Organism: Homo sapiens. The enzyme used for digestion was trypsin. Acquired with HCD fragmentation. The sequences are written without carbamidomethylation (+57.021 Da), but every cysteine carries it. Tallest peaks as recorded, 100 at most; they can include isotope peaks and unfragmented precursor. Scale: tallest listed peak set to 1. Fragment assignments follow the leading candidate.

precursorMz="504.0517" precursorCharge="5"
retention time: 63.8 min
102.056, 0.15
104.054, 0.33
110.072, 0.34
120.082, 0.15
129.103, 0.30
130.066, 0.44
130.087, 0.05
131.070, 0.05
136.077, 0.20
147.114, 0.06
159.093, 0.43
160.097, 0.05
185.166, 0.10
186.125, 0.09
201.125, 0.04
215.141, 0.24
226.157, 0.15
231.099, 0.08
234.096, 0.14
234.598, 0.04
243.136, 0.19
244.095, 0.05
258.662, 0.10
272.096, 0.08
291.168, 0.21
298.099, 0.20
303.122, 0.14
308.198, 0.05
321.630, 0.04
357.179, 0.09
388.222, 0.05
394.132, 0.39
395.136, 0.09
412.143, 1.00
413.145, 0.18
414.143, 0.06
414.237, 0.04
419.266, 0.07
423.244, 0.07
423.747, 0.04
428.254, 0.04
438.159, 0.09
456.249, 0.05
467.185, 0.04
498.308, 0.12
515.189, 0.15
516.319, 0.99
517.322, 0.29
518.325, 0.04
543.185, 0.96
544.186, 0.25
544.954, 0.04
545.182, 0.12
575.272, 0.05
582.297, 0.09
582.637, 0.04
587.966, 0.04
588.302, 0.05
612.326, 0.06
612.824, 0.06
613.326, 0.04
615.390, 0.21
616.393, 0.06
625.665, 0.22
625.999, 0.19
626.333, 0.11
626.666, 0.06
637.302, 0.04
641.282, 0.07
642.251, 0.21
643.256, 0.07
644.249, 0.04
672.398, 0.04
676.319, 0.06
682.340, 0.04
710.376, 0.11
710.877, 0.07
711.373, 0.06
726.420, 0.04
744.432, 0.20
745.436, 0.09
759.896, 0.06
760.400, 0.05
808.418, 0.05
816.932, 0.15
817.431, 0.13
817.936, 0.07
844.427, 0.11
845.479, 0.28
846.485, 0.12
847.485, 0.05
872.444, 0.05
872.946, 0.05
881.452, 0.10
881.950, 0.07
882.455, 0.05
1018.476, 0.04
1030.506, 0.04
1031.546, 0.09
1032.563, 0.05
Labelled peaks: 102.056 -> Imm-E | 104.054 -> Imm-M | 110.072 -> Imm-H | 129.103 -> y1-18 | 130.087 -> y1-17 | 147.114 -> y1 | 159.093 -> Imm-W | 160.097 -> Imm-W isotope | 186.125 -> y2-18 | 215.141 -> LE-28 internal | 226.157 -> PK internal | 231.099 -> TE internal | 243.136 -> LE internal | 244.095 -> EN internal | 258.662 -> y5^2 | 272.096 -> b4^2 | 291.168 -> y3 | 298.099 -> b2 | 308.198 -> y6^2 | 321.630 -> b5^2 | 357.179 -> LEN internal | 394.132 -> b3-18 | 395.136 -> b3-18 isotope | 412.143 -> b3 | 413.145 -> b3 isotope | 414.237 -> y8-18^2 | 419.266 -> y4 | 423.244 -> y8^2 | 423.747 -> y8^2 isotope | 456.249 -> VLEN internal | 498.308 -> y5-18 | 515.189 -> a4 | 516.319 -> y5 | 517.322 -> y5 isotope | 518.325 -> y5 2nd isotope | 543.185 -> b4 | 544.186 -> b4 isotope | 544.954 -> y14^3 | 575.272 -> KEMW internal | 587.966 -> y15^3 | 588.302 -> y15^3 isotope | 615.390 -> y6 | 616.393 -> y6 isotope | 625.665 -> y16^3 | 625.999 -> y16^3 isotope | 626.333 -> y16^3 2nd isotope | 626.666 -> y16^3 3rd isotope | 642.251 -> b5 | 643.256 -> b5 isotope | 710.376 -> y12^2 | 710.877 -> y12^2 isotope | 711.373 -> y12^2 2nd isotope | 726.420 -> y7-18 | 744.432 -> y7 | 745.436 -> y7 isotope | 808.418 -> y14-17^2 | 816.932 -> y14^2 | 817.431 -> y14^2 isotope | 817.936 -> y14^2 2nd isotope | 845.479 -> y8 | 846.485 -> y8 isotope | 847.485 -> y8 2nd isotope | 872.444 -> y15-18^2 | 872.946 -> y15-18^2 isotope | 881.452 -> y15^2 | 881.950 -> y15^2 isotope | 882.455 -> y15^2 2nd isotope
ID: HCNMVLENVKEMWTEVPKSGK 0.99
Elemental formula: C108H174N30O33S3
Calculated monoisotopic mass: 2515.2022 Da
Intensity explained: 80%
Species: Homo sapiens
Observed mass: 2515.222 Da